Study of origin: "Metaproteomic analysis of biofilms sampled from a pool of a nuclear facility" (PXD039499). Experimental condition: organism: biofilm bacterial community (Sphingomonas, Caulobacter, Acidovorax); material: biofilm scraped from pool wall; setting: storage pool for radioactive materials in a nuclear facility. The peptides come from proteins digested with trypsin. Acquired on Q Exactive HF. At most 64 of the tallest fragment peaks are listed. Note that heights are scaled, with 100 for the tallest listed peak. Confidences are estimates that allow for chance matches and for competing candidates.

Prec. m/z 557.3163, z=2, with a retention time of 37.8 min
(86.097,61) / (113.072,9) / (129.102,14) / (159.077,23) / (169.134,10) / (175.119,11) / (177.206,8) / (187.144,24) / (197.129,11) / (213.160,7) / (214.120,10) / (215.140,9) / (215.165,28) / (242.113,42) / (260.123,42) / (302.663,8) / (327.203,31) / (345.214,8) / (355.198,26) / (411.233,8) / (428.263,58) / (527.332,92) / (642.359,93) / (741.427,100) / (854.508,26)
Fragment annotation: y1 +R at 175.12, y4 +PVG at 428.26, y5 +V at 527.33, y6 +D at 642.36, y7 +V at 741.43, y8 +I at 854.51, b2 +TG at 159.08, b3 +T at 260.12, y4-NH3 at 411.23, b3-H2O at 242.11, b4-H2O at 355.20, internal VP-CO at 169.13, internal TI-CO at 187.14, internal VP at 197.13, internal IV at 213.16, internal TI at 215.14, immonium L/I at 86.10
Suggested sequence: TGTIVDVPVGR - firm, 99%
Monoisotopic mass: 1112.6190 Da; Precursor error: -0.8 ppm; Share of listed intensity explained: 85%; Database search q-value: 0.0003; Neutral mass: 1112.618 Da; Order not shown by the fragments: T1-G2, P8-G10